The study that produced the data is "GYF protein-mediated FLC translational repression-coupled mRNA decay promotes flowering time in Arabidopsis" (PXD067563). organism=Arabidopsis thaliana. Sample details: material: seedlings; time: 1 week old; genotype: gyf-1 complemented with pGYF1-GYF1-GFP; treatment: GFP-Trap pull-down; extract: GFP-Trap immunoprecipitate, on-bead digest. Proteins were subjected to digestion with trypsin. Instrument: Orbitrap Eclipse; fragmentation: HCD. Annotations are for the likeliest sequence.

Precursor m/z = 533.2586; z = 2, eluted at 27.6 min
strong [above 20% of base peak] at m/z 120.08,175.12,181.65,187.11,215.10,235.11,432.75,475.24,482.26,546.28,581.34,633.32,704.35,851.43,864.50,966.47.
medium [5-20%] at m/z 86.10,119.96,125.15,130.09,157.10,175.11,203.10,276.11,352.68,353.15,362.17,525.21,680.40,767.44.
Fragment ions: 120.08 = imm(F); 175.12 = y1+; 187.11 = a2+; 215.10 = b2+; 235.11 = int AY; 352.68 = y6++; 362.17 = b3+; 475.24 = y3+; 546.28 = y4+; 633.32 = y5+; 704.35 = y6+; 851.43 = y7+
Peptide call: VDFASAYHR [near certain, 99%]
Precursor mass error: -1.2 ppm | Bond coverage: 6 of 8 | Neutral mass: 1064.503 Da
Probable co-eluting peptide: TTPSVVAYTK, charge 2, m/z 533.79; its peaks: 203.10 = b2+; 482.26 = y4+; 581.34 = y5+; 680.40 = y6+; 767.44 = y7+